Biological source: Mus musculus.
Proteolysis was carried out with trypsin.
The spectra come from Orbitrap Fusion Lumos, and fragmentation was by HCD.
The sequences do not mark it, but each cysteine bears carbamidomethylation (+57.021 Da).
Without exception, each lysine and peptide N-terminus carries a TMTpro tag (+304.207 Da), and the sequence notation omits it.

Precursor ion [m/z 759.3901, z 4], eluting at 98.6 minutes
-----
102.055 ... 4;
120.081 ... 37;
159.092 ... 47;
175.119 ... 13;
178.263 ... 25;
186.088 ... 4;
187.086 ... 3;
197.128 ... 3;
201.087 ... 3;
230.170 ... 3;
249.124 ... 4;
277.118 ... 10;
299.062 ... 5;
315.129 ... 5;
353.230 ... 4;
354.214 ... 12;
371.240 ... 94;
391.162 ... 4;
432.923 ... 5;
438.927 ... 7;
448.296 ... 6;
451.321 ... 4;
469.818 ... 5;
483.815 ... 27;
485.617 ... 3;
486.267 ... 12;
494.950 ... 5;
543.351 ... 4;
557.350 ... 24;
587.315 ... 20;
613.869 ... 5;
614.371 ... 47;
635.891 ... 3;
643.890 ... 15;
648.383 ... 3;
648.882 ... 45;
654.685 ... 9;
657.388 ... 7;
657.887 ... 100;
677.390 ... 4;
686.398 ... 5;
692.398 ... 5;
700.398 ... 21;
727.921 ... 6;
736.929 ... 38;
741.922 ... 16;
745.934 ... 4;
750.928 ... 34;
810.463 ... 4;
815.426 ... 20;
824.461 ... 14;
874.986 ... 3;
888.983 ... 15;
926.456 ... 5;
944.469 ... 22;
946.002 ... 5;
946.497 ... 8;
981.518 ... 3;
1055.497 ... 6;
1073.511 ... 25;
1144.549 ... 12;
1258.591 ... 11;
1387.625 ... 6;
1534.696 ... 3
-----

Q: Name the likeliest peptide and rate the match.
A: KASAFNSWFENAEEDLTDPVR
Estimated confidence: 0.99

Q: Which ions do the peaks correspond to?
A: imm E = 102.055; imm F = 120.081; imm W = 159.092; y1 = 175.119; int(NA) = 186.088; int(PV) = 197.128; int(AE) = 201.087; int(FE-CO) = 249.124; int(FE) = 277.118; int(ENA) = 315.129; y3-H2O = 353.230; y3-NH3 = 354.214; y3 = 371.240; int(FEN) = 391.162; b3^2 = 448.296; b4^2 = 483.815; y4 = 486.267; b5^2 = 557.350; y5 = 587.315; b6^2 = 614.371; b7-H2O^2 = 648.882; b7^2 = 657.887; y6 = 700.398; b8-H2O^2 = 741.922; b8^2 = 750.928; y7 = 815.426; b9^2 = 824.461; b10^2 = 888.983; y8-H2O = 926.456; y8 = 944.469; b11^2 = 946.002; b11^2 isotope = 946.497; b12^2 = 981.518; y9-H2O = 1055.497; y9 = 1073.511; y10 = 1144.549; y11 = 1258.591; y12 = 1387.625; y13 = 1534.696

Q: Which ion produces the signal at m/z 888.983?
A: The signal at m/z 888.983 corresponds to b10^2, namely the first 10 residues (KASAFNSWFE), charge 2+.

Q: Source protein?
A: Spectrin alpha chain, non-erythrocytic 1 (Sptan1, P16546), residues 2099 to 2119.

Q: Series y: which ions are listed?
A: y1, y3, y4, y5, y6, y7, y8, y9, y10, y11, y12 and y13.